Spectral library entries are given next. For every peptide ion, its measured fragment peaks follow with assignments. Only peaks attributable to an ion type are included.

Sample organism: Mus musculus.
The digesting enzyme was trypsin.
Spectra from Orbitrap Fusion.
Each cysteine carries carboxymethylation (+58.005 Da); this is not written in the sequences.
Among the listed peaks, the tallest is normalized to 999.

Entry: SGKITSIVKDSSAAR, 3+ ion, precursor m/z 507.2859
606.285 / 999 = y6
734.383 / 728 = y7
491.257 / 421 = y5
624.352 / 414 = y12^2
567.809 / 264 = y11^2
687.405 / 251 = b7
574.326 / 247 = b6
367.696 / 234 = y7^2
175.119 / 213 = y1
688.395 / 157 = y13^2
Probability correct: 99%